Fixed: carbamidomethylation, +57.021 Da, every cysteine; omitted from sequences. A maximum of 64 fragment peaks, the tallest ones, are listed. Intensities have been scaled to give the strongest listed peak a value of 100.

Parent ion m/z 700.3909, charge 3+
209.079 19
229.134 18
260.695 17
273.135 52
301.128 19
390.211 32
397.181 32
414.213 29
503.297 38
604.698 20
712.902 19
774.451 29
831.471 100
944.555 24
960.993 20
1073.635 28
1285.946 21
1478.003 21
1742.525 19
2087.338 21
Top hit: NWLSVSNIIQLGGTIIGSAR
How sure: 90%
Other possibilities: none found
Chemical formula: C93H155N27O28; Calculated mass: 2098.1535 Da; Precursor mass error: -1.2 ppm; Matched intensity: 56%; Bonds covered: 7 of 19; Species: Homo sapiens; Measured neutral mass: 2098.151 Da; Order not fixed by the main ion series: N1-W2, S4-Q10, G13-I15, G17-R20
Marked peaks:
mz,ion
273.135,a2
301.128,b2
390.211,y4
414.213,b3
503.297,y5
774.451,y8
831.471,y9
944.555,y10

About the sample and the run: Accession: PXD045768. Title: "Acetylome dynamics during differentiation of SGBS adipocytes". Material from Homo sapiens was analysed. Sample details: strain: SGBS; material: differentiating adipocytes (cells); treatment: adipogenic differentiation; extract: acetyl-lysine immunoaffinity enriched peptides. The sample was digested using trypsin. The instrument was Q Exactive HF.